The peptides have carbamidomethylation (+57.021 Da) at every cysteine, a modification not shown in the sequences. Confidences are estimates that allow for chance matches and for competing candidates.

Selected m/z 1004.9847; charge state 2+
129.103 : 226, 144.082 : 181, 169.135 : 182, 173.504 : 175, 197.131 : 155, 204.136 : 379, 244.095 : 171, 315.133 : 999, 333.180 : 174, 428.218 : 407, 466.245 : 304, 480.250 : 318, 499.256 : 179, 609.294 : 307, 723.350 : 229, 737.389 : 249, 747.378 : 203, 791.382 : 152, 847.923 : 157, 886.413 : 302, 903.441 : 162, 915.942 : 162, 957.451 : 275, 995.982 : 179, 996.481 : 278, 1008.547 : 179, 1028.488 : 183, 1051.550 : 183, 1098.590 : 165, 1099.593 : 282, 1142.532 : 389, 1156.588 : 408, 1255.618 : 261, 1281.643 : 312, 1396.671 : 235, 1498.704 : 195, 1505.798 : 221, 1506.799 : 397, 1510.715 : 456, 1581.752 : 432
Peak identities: 204.136 -> y2 +GK; 333.180 -> y3 +E; 480.250 -> y4 +F; 609.294 -> y5 +E; 737.389 -> y6 +K; 1051.550 -> y9 +NSL; 1281.643 -> y11 +TE; 1396.671 -> y12 +D; 1510.715 -> y13 +N; 1581.752 -> y14 +A; 791.382 -> y14(2+); 847.923 -> y15(2+) +L; 315.133 -> b3 +ADQ; 428.218 -> b4 +L; 499.256 -> b5 +A; 129.103 -> y1-H2O; 903.441 -> y16-NH3(2+); 995.982 -> prec-H2O(2+); 996.481 -> prec-NH3(2+); 244.095 -> DQ internal
Proposed peptide: ADQLANDTENSLKEFEGK, 0.65 / ADQLANDTENSIKEFEGK, 0.35
I/L variants: identical fragment masses.

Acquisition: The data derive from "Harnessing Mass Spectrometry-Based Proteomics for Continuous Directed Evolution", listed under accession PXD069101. The specimen is from Saccharomyces cerevisiae. The enzyme used for digestion was trypsin. Peptides were fragmented with HCD.